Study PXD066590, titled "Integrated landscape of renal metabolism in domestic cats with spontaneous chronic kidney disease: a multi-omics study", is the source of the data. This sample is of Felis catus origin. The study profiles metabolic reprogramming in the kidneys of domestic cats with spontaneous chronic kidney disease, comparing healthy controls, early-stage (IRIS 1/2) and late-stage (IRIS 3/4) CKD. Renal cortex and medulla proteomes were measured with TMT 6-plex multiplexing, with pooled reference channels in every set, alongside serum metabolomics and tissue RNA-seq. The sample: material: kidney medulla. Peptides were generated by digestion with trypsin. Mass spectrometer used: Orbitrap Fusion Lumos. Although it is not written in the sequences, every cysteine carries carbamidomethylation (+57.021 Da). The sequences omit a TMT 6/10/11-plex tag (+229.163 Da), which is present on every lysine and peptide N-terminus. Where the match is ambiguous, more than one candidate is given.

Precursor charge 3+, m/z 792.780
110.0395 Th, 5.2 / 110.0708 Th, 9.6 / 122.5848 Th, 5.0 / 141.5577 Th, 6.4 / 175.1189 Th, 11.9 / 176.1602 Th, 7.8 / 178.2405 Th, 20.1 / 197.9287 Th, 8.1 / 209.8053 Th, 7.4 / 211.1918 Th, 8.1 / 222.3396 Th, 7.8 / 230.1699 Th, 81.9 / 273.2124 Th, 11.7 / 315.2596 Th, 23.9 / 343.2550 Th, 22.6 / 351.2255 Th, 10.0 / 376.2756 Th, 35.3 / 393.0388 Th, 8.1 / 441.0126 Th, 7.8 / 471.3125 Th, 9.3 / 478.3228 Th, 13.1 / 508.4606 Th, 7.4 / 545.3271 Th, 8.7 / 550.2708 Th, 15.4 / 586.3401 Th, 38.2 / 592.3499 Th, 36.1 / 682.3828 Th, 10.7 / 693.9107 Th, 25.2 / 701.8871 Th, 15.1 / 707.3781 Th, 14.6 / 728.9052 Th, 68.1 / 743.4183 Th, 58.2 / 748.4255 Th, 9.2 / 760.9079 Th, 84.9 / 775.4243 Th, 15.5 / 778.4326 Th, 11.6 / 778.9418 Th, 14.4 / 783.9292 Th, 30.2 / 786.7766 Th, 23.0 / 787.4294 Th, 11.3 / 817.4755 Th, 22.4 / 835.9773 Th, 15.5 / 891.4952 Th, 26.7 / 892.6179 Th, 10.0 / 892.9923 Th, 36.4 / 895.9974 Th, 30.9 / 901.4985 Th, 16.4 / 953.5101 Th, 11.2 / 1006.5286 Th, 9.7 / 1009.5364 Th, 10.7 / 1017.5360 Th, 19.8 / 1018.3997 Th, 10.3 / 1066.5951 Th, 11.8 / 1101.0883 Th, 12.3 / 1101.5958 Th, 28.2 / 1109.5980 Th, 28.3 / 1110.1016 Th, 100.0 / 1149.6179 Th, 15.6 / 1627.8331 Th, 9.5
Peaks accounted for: cleaved tag (230.17), b9++ (743.42), b3 (586.34), b12++ (892.99), y3 (592.35), y1 (376.28), y12++ (896.00), y6 (891.50), a1 (315.26), prec-H2O+++ (786.78), b1 (343.26), y14++ (1017.54), y10++ (775.42), y4 (707.38), b10++ (778.94), y13++ (953.51), y7 (1006.53), b2 (471.31)
Proposed peptides:
1. LQDLQGEKDALDSEK (confident)
Modifications: only the fixed ones | Matched intensity: 41% | Bonds covered: 10 of 14 | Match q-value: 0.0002 | Organism: Felis catus | Neutral mass: 2375.318 Da | Order taken from the database: L4-Q5, G6-K8, S13-E14